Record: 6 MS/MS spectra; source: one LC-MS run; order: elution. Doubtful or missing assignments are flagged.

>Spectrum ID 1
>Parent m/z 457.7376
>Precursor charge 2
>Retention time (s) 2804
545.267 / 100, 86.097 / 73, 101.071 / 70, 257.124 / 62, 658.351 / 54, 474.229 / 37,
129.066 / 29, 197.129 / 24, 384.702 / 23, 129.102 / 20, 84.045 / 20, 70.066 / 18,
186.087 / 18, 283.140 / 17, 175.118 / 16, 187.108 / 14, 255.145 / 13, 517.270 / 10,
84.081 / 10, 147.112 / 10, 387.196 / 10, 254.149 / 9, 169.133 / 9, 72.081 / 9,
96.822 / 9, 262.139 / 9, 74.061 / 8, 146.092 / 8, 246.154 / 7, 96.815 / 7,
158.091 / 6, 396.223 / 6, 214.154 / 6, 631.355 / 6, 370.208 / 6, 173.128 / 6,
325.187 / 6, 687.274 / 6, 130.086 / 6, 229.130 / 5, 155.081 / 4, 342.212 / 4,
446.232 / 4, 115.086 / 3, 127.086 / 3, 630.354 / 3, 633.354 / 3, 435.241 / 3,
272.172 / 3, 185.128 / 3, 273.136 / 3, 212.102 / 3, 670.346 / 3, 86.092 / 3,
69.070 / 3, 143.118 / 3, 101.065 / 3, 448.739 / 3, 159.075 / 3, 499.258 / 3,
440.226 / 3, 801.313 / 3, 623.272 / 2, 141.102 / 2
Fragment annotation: {"70.066": "imm. P", "84.045": "imm. Q-NH3", "86.097": "imm. L/I", "101.071": "a2", "129.066": "b2", "158.091": "y1-NH3", "159.075": "int. AS", "175.118": "y1", "185.128": "int. IA", "186.087": "int. GQ", "229.130": "a3", "255.145": "y2-NH3", "257.124": "b3", "272.172": "y2", "273.136": "y5^2+", "342.212": "a4", "370.208": "b4", "384.702": "y7-H2O^2+", "387.196": "y3", "474.229": "y4", "545.267": "y5", "658.351": "y6"}
Interpretation: AGQIASS[Formyl]PR
Probability correct: 0.85
Not ruled out: other (0.15)
Modified residues: formylation on S7; Precursor error: -1.2 ppm; Bonds covered: 7 of 8; Neutral mass: 913.461 Da

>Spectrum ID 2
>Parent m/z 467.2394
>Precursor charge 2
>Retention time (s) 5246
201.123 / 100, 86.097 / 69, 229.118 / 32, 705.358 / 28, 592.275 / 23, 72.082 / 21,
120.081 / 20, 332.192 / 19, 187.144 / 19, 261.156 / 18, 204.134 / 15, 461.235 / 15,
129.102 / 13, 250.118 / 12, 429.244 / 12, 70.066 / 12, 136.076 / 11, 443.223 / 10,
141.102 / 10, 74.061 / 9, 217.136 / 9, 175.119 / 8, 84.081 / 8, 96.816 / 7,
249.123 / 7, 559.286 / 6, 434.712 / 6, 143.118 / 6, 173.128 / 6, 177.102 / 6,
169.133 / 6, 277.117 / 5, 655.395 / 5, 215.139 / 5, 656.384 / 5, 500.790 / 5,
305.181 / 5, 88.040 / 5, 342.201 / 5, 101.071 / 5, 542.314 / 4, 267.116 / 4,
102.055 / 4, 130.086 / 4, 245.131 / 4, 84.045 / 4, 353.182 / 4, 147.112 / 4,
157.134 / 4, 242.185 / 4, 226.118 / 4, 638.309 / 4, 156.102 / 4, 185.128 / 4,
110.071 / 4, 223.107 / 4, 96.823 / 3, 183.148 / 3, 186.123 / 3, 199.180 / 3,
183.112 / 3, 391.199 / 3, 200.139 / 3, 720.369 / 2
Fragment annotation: {"84.081": "imm. K-NH3", "86.097": "imm. L/I", "88.040": "a1", "129.102": "y1-H2O", "130.086": "y1-NH3", "147.112": "y1", "186.123": "y2-H2O", "201.123": "a2", "204.134": "y2", "217.136": "int. LM-CO", "229.118": "b2", "245.131": "int. LM", "342.201": "b3", "353.182": "y6^2+", "443.223": "y4-H2O", "461.235": "y4", "592.275": "y5", "705.358": "y6"}
Interpretation: DILME[Carbamidomethyl]AGK
Probability correct: 0.25
Not ruled out: DILMEAGK[Carbamidomethyl] (0.10); other (0.65)
Neutral mass: 932.464 Da

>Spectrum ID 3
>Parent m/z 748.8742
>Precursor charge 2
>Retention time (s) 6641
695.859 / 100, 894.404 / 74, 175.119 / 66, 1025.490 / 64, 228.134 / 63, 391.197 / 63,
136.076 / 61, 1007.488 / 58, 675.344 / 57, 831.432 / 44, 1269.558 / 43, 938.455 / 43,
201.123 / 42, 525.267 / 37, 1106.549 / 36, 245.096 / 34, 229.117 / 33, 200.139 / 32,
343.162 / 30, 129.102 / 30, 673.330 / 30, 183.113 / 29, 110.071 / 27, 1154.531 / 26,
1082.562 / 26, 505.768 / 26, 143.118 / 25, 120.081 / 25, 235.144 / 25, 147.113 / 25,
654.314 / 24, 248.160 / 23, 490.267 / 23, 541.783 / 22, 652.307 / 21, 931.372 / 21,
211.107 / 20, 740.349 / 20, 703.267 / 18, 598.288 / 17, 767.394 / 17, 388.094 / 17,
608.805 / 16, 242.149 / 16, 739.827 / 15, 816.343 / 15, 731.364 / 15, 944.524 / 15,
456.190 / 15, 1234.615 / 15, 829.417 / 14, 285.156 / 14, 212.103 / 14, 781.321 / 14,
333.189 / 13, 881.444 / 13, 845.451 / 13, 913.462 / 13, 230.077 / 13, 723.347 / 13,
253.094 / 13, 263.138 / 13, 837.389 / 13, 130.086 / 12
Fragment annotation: {"136.076": "imm. Y", "175.119": "y1", "235.144": "a2", "263.138": "b2", "285.156": "int. LGN", "391.197": "b3", "490.267": "b4", "608.805": "y12-H2O^2+", "652.307": "y6", "723.347": "y7", "837.389": "y8", "845.451": "b8", "894.404": "y9", "1007.488": "y10", "1106.549": "y11", "1234.615": "y12"}
Interpretation: YVQVLGNAGYAGER
Probability correct: 0.99
Modified residues: none; Precursor error: -5.4 ppm; Bonds covered: 8 of 13; Neutral mass: 1495.734 Da

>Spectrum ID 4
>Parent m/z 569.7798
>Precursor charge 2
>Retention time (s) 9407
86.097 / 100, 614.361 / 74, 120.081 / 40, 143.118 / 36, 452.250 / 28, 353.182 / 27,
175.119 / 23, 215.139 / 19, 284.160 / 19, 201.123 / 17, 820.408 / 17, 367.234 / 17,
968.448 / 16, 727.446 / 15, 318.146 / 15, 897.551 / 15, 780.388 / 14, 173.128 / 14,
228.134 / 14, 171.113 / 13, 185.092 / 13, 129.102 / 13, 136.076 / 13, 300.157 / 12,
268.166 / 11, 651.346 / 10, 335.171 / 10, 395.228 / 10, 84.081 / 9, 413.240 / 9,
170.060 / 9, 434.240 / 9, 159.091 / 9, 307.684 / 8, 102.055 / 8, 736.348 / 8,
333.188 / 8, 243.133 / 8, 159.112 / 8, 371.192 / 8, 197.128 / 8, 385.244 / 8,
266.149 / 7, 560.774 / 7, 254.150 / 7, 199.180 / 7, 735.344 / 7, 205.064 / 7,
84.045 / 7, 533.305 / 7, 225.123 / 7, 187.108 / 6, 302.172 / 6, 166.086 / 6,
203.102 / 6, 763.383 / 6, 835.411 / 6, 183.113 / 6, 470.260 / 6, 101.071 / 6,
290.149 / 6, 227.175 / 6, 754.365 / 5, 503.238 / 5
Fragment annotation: {"84.045": "imm. E-H2O", "86.097": "imm. L/I", "102.055": "imm. E", "120.081": "imm. F", "143.118": "a2", "171.113": "b2", "175.119": "y1", "228.134": "b3", "290.149": "y2", "560.774": "parent-H2O^2+", "651.346": "y5", "780.388": "y6", "968.448": "y8"}
Interpretation: GLGMETFLDR
Probability correct: 0.90
Modified residues: none; Precursor error: -3.3 ppm; Bonds covered: 6 of 9; Neutral mass: 1137.545 Da

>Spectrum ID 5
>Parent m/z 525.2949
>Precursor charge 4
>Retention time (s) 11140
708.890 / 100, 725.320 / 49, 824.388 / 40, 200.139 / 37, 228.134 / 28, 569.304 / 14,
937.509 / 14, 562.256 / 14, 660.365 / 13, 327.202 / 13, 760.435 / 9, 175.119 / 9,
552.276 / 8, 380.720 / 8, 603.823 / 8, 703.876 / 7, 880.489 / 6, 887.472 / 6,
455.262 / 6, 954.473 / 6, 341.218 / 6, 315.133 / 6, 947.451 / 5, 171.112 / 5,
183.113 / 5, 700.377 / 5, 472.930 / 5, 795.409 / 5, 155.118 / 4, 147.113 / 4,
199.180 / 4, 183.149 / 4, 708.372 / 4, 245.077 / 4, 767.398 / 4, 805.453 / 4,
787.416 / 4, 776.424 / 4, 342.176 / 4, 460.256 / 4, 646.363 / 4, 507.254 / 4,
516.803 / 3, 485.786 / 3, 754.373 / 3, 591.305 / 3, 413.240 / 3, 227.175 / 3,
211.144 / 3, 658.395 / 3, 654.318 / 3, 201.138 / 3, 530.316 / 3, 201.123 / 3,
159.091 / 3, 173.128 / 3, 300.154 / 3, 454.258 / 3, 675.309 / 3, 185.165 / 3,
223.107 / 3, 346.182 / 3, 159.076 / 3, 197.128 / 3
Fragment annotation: {"171.112": "int. GI", "173.128": "int. IS-CO", "175.119": "y1", "183.113": "int. IS-H2O", "183.149": "int. LP-CO", "199.180": "int. LI-CO", "200.139": "a2", "201.123": "int. IS", "211.144": "int. LP", "227.175": "int. LI", "228.134": "b2", "341.218": "b3", "342.176": "int. INN", "455.262": "b4", "472.930": "y12^3+", "552.276": "b5-NH3", "569.304": "b5", "603.823": "y10^2+", "646.363": "b11-NH3^2+", "660.365": "y11^2+", "700.377": "y12-NH3^2+", "708.890": "y12^2+", "887.472": "y8"}
Interpretation: [Carbamidomethyl]-GLINNLPLYRPGISPNFR
Probability correct: 0.75
Not ruled out: other (0.25)
Neutral mass: 2097.150 Da

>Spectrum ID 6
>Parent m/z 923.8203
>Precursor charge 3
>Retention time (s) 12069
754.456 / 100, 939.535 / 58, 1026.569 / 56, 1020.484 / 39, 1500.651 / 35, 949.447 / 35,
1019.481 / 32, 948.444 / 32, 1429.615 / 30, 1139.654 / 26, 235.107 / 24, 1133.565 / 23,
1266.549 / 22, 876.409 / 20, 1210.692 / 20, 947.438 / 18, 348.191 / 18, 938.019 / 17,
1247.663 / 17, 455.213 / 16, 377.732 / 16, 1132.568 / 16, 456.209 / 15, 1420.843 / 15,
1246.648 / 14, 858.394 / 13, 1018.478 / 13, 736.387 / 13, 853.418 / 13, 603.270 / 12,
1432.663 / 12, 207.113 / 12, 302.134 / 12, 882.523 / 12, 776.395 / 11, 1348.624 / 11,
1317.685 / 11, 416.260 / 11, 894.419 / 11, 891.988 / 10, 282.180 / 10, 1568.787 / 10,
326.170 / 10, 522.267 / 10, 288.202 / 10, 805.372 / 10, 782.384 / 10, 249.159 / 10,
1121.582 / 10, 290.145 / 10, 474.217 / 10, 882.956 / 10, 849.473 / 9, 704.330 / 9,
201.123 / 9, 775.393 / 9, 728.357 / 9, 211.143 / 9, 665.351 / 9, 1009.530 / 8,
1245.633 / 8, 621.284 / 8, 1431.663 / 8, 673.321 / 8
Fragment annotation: {"201.123": "int. LS", "211.143": "int. PL", "282.180": "int. APL", "288.202": "y2", "302.134": "b3", "326.170": "int. PLD", "377.732": "y6^2+", "416.260": "y3", "455.213": "int. PLDE", "456.209": "b5-H2O", "474.217": "b5", "603.270": "b6-H2O", "621.284": "b6", "665.351": "int. PLDEPI", "704.330": "b7-H2O", "754.456": "y6", "805.372": "b8-H2O", "876.409": "b9-H2O", "882.523": "y7", "894.419": "b9", "938.019": "y17^2+", "939.535": "y8", "1026.569": "y9", "1139.654": "y10", "1210.692": "y11", "1348.624": "b13"}
Interpretation: SDVATFTTAPLDEPIALSGQPQLQIR at M+1
Probability correct: 0.99
Modified residues: none; Bonds covered: 13 of 25; Neutral mass: 2768.439 Da (M+1 peak)

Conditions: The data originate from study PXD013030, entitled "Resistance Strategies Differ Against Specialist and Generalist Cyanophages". Recorded for this sample: organism: Synechococcus; treatment: cyanophage infection. Proteins were cut into peptides with trypsin. Instrument: Q Exactive (fragmentation by HCD).